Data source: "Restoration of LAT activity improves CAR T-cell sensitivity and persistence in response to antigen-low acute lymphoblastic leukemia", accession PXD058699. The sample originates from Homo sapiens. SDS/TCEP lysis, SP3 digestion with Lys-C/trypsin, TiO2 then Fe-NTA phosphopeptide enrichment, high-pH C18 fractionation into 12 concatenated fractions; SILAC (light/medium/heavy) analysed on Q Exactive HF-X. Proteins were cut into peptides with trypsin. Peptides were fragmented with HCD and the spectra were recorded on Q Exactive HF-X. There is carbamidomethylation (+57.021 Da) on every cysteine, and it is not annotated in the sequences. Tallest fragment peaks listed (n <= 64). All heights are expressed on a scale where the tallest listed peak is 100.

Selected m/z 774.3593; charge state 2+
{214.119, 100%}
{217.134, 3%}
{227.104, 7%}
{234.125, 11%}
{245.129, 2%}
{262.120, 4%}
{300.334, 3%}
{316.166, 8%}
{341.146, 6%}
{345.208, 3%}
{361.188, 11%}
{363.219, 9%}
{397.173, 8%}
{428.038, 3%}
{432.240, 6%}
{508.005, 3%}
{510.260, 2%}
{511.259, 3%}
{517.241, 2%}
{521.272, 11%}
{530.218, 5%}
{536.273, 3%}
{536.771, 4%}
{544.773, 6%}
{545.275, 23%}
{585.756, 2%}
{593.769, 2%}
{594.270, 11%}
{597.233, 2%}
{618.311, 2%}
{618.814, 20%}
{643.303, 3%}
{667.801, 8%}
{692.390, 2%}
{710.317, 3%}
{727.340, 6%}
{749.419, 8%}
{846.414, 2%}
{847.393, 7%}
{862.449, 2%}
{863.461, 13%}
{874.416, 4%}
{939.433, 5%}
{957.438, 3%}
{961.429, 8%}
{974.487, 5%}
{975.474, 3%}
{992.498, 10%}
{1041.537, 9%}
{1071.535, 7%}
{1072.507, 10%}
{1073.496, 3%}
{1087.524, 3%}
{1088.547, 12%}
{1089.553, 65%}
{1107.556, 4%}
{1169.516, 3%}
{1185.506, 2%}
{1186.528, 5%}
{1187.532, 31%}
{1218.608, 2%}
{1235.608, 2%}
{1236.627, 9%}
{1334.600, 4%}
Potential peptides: {"VNFPENGFLS(ph)PDK(+4)": "99%"}
Formula: C67H95[2H]4N16O24P
Theoretical neutral mass: 1546.7007 Da
Intensity explained: 68%
Bonds covered: 7 of 12
Protein: DnaJ homolog subfamily A member 1 (DNAJA1, P31689)
Assigned peaks: 214.12: b2, 217.13: internal FP-CO, 227.10: internal PE, 234.13: internal NF-CO, 245.13: internal FP, 262.12: internal NF, 341.15: internal PEN, 345.21: y3-H2O, 361.19: b3, 363.22: y3, 432.24: y4-H3PO4, 530.22: y4, 585.76: y10-NH3++, 594.27: y10++, 618.81: y11-H3PO4++, 643.30: y5, 667.80: y11++, 692.39: y6-H3PO4, 749.42: y7-H3PO4, 847.39: y7, 863.46: y8-H3PO4, 961.43: y8, 992.50: y9-H3PO4, 1087.52: b10-H3PO4, 1089.55: y10-H3PO4, 1169.52: y10-H2O, 1185.51: b10, 1187.53: y10, 1236.63: y11-H3PO4, 1334.60: y11